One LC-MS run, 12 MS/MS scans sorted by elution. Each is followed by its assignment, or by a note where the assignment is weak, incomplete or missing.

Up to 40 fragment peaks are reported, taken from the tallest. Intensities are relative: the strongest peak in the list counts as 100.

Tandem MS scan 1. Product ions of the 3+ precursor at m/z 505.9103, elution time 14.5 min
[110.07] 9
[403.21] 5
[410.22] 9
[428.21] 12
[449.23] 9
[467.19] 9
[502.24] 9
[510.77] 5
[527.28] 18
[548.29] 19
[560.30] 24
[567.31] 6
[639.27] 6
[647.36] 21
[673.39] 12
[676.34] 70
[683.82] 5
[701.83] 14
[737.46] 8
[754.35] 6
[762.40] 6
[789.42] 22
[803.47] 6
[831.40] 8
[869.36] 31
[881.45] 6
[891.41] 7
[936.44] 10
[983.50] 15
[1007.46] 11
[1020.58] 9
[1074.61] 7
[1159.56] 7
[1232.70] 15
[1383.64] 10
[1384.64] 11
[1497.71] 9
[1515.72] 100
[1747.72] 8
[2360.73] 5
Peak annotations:
immonium H: 110.07
int(EEHA): 467.19
y4: 548.29
y5: 647.36
b12-H2O²⁺: 683.82
y12²⁺: 701.83
b7: 754.35
y6: 762.40
y7-H2O: 831.40
b8: 869.36
y8: 936.44
y9: 1007.46
b12: 1384.64
precursor: 1515.72
Assignment: IEEHASSDVERMI (0.99)
Source protein: Ras-related protein Rab-8B (RAB8B, Q92930) | Measured neutral mass: 1514.709 Da | Residues the ladder does not order: E2-H4, E10-M12

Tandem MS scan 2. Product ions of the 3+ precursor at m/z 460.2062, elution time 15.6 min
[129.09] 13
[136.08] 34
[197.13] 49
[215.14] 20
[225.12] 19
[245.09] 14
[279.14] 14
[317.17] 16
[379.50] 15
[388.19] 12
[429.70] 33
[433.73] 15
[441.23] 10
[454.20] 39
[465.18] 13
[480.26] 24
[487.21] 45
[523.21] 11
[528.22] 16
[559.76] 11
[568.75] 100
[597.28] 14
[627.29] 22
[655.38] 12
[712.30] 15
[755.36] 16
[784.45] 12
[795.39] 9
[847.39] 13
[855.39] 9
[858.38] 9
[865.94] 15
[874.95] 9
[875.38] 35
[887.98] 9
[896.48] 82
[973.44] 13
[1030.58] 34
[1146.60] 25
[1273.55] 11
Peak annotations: no ion series assigned
Assignment: unassigned
Measured neutral mass: 1377.597 Da

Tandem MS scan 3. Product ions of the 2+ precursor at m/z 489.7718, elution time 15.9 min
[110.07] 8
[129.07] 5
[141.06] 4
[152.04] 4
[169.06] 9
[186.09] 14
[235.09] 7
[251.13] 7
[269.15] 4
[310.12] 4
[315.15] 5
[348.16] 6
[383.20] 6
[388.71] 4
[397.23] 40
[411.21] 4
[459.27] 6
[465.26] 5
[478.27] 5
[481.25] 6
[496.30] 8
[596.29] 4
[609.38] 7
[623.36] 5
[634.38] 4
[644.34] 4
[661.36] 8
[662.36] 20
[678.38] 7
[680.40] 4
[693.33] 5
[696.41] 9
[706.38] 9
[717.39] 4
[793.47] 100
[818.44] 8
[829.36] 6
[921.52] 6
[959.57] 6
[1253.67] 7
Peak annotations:
immonium H: 110.07
b2-NH3: 169.06
b2: 186.09
y2: 269.15
y3: 383.20
y7-NH3²⁺: 388.71
y7²⁺: 397.23
b5-H2O: 465.26
precursor-NH3²⁺: 481.25
y4: 496.30
y5: 609.38
y6-H2O: 678.38
b7-NH3: 693.33
y6: 696.41
y7: 793.47
y8: 921.52
Assignment: GQPSIINHI (0.99)
Source protein: BTB/POZ domain-containing protein 9 (BTBD9, Q96Q07) | Measured neutral mass: 977.529 Da | Residues the ladder does not order: H8-I9

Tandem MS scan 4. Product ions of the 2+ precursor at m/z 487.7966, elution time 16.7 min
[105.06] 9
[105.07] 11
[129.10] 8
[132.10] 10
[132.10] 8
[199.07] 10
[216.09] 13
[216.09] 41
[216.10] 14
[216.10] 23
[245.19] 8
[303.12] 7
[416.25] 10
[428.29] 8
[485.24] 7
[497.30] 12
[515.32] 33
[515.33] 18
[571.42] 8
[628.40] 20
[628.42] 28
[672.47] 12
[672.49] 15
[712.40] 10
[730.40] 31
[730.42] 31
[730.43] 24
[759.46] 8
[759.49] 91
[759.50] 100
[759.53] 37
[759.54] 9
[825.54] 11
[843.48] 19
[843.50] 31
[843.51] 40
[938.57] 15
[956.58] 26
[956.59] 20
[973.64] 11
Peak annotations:
y1: 132.10
b2-NH3: 199.07
b2: 216.10
y2: 245.19
b3: 303.12
int(STVK): 416.25
int(TVKV): 428.29
b5-H2O: 485.24
y5: 571.42
y6: 672.47
b7-H2O: 712.40
b7: 730.40
y7: 759.50
b8: 843.50
Assignment: SQSTVKVLI (0.95)
Source protein: Interleukin enhancer-binding factor 2 (ILF2, Q12905) | Measured neutral mass: 973.579 Da | Residues the ladder does not order: S1-Q2, V5-V7

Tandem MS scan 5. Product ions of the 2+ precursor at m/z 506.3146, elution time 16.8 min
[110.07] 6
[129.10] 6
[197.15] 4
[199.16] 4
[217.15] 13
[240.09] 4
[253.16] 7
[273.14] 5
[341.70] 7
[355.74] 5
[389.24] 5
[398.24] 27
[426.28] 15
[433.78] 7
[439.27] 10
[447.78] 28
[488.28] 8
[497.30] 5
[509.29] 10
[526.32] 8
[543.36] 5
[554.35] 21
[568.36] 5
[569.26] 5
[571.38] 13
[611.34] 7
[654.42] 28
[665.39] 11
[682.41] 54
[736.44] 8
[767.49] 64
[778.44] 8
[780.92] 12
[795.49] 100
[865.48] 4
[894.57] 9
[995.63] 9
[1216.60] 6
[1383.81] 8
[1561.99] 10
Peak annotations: no ion series assigned
Assignment: unknown
Measured neutral mass: 1010.615 Da

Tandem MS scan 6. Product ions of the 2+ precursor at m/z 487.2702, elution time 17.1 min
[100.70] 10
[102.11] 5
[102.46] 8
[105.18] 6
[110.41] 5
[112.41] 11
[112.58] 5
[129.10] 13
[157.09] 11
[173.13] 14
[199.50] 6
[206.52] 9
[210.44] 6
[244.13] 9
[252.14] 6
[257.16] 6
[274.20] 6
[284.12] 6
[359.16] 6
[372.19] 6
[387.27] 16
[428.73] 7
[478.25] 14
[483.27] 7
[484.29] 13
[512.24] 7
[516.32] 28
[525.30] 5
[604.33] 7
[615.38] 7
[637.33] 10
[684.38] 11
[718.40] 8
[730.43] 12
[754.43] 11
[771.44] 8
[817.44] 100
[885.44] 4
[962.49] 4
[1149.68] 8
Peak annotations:
a2: 129.10
b3: 244.13
y2-NH3: 257.16
y2: 274.20
b4: 359.16
y3: 387.27
b8²⁺: 428.73
y4: 516.32
y5: 615.38
y6: 730.43
y7: 817.44
Assignment: GVSDVELRV (0.99)
Source protein: Sorting nexin-27 (SNX27, Q96L92) | Measured neutral mass: 972.526 Da | Residues the ladder does not order: G1-V2

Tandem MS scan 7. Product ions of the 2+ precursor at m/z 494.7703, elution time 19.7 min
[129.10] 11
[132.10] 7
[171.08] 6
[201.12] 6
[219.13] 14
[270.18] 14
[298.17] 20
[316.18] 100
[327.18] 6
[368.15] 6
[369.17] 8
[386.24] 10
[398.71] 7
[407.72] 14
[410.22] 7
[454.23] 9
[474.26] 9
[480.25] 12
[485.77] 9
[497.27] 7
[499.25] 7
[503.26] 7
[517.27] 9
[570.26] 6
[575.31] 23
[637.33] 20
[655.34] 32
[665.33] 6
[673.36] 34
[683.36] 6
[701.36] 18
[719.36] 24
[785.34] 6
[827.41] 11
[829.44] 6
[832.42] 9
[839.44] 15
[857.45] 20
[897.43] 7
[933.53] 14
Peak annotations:
a2: 129.10
y1: 132.10
y2-H2O: 201.12
y2: 219.13
b3: 270.18
y3-H2O: 298.17
y3: 316.18
y5: 474.26
precursor-H2O²⁺: 485.77
b6-H2O: 497.27
y6: 575.31
b8-H2O: 655.34
b8: 673.36
y8-H2O: 701.36
y8: 719.36
a10: 829.44
y9: 832.42
b10-H2O: 839.44
b10: 857.45
Assignment: GVIGSTSAPSL (0.95)
Source protein: Sodium-coupled neutral amino acid transporter 5 (SLC38A5, Q8WUX1) | Measured neutral mass: 987.526 Da | Residues the ladder does not order: G1-V2, G4-S5, S7-A8

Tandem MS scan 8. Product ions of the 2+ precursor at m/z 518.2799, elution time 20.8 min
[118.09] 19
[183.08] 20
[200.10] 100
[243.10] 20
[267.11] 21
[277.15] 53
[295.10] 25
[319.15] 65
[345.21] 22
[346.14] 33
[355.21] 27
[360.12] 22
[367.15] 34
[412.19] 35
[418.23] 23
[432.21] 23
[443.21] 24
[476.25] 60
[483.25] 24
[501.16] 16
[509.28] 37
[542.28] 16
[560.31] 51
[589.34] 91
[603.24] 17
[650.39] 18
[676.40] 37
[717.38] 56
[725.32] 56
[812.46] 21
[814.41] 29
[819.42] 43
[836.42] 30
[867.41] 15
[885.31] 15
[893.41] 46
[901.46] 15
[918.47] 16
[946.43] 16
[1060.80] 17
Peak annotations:
y1: 118.09
b2-NH3: 183.08
b2: 200.10
int(YL): 277.15
y3: 319.15
b3-NH3: 346.14
b4: 476.25
precursor-H2O²⁺: 509.28
y5-H2O: 542.28
y5: 560.31
b5: 589.34
b6: 717.38
b7-NH3: 814.41
y7-NH3: 819.42
y7: 836.42
b8-NH3: 901.46
b8: 918.47
Assignment: AQYLLQNSV (0.70)
Measured neutral mass: 1034.545 Da

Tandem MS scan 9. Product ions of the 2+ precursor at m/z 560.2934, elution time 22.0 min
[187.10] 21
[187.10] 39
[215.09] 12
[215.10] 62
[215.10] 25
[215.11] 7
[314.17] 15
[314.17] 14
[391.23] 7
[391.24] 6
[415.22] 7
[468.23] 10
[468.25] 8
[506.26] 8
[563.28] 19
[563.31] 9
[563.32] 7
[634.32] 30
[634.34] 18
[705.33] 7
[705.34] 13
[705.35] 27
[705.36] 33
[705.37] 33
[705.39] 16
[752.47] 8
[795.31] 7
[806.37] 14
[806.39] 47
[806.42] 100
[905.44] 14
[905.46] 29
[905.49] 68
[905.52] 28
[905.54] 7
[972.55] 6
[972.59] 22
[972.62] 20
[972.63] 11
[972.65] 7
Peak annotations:
a2: 187.10
b2: 215.10
b3: 314.17
y3: 391.24
b4: 415.22
b5-H2O: 468.25
y4: 506.26
y5: 563.28
y6: 634.32
y7: 705.36
y8: 806.42
y9: 905.49
Assignment: DVVTAAGDMLK (0.99)
Source protein: Prosaposin (PSAP, P07602) | Measured neutral mass: 1118.572 Da | Residues the ladder does not order: D1-V2, M9-K11

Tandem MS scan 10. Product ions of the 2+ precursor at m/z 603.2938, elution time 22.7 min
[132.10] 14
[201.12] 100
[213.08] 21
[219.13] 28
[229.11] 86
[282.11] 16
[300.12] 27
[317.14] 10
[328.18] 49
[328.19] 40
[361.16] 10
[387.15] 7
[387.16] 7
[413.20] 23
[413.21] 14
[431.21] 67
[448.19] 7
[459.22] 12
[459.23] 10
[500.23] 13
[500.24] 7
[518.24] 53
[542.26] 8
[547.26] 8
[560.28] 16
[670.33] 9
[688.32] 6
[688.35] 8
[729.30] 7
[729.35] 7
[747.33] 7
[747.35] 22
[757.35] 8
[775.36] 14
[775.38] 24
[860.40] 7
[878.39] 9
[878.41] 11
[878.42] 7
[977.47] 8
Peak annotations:
y1: 132.10
a2: 201.12
int(PD): 213.08
y2: 219.13
b2: 229.11
int(SPD-H2O): 282.11
int(SPD): 300.12
int(TQS): 317.14
b3: 328.18
int(MTQ): 361.16
int(SPDS): 387.15
y4-H2O: 413.20
y4: 431.21
int(MTQS): 448.19
b4: 459.23
y5-H2O: 500.23
y5: 518.24
b5-H2O: 542.26
b5: 560.28
b6-H2O: 670.33
b6: 688.32
y7-H2O: 729.35
y7: 747.35
b7-H2O: 757.35
b7: 775.36
y8-H2O: 860.40
y8: 878.39
y9: 977.47
Assignment: DIVMTQSPDSL (0.99)
Source protein: Immunoglobulin kappa variable 4-1 (IGKV4-1, P06312) | Measured neutral mass: 1204.573 Da | Residues the ladder does not order: D1-I2, P8-D9

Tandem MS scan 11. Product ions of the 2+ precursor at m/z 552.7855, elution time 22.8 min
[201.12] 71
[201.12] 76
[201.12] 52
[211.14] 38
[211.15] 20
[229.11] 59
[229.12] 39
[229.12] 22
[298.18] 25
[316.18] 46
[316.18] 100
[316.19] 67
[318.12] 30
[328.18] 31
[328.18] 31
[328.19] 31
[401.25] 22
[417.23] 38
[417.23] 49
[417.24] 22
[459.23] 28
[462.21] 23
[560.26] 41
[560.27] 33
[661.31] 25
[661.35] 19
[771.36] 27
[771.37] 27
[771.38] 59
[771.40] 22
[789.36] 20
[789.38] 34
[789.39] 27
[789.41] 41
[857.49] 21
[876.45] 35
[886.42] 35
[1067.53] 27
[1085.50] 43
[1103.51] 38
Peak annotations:
a2: 201.12
b2: 229.12
y3-H2O: 298.18
y3: 316.18
b3: 328.19
y4: 417.23
b4: 459.23
b5: 560.27
b7-H2O: 771.37
b7: 789.38
y8: 876.45
b8: 886.42
Assignment: DIVMTQTPLS (0.98)
Measured neutral mass: 1103.556 Da | Residues the ladder does not order: D1-I2, L9-S10

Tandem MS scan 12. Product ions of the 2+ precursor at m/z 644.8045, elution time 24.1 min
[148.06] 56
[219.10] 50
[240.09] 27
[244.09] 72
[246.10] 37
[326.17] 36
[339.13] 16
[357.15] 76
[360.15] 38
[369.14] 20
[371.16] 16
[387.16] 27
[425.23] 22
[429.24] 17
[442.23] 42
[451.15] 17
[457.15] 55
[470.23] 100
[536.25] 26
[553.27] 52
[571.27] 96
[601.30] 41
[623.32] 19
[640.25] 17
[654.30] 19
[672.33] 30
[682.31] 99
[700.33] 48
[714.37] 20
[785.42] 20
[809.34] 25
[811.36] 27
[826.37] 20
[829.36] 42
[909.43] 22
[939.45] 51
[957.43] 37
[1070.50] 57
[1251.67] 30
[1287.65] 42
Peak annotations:
y1: 148.06
y2: 219.10
b3-H2O: 339.13
b3: 357.15
b4: 470.23
b8-NH3: 809.34
b8: 826.37
b10: 1070.50
Assignment: NNQINNAGFPAE (0.90)
Source protein: Leucine-rich repeat transmembrane protein FLRT2 (FLRT2, O43155) | Measured neutral mass: 1287.594 Da | Residues the ladder does not order: N1-Q3, N5-G8, F9-P10

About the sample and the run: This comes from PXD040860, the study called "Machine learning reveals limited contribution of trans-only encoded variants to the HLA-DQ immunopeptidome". Sample: Homo sapiens. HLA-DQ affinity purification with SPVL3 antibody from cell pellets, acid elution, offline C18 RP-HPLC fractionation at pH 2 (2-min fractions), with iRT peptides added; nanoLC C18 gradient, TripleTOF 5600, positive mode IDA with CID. Recorded for this sample: run type: fraction series; strain: IHW09093; material: HLA-homozygous B lymphoblastoid cells; medium: RPMI with 15% fetal bovine serum and sodium pyruvate; extract: HLA-DQ-bound peptides (SPVL3 antibody affinity eluate); fraction: RP-HPLC fraction 20. Peptides analyzed as is, no protease digest. Mass spectrometer used: TripleTOF 5600.